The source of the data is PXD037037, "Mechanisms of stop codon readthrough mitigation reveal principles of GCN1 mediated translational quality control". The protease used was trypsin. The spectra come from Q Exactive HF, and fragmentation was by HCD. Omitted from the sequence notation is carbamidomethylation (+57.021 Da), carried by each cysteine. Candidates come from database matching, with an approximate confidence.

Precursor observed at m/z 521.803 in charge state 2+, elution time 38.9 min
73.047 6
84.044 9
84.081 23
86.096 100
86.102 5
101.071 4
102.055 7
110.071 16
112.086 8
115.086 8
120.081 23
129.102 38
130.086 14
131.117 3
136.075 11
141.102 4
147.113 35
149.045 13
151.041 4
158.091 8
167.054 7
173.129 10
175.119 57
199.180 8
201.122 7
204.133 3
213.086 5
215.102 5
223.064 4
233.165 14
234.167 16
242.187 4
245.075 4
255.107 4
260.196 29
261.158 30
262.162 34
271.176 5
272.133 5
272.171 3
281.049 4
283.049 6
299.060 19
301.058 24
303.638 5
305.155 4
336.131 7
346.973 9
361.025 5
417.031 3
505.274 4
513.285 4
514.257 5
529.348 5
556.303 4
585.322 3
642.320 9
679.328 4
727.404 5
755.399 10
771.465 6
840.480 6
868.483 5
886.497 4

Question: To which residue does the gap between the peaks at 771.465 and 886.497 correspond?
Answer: Gap 115.032: aspartate (D), residue mass 115.027.

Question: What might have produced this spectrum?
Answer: RDIEQIIR - very strong, 99%

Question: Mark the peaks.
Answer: imm(E-H2O) = 84.044 | imm(L/I) = 86.096 | imm(Q) = 101.071 | imm(E) = 102.055 | imm(R-NH3) = 112.086 | y1-NH3 = 158.091 | y1 = 175.119 | b2-NH3 = 255.107 | y2-NH3 = 271.176 | b2 = 272.133 | precursor-NH3++ = 513.285 | b4 = 514.257 | y4 = 529.348 | b5 = 642.320 | a6 = 727.404 | b6 = 755.399 | y6 = 771.465 | b7 = 868.483 | y7 = 886.497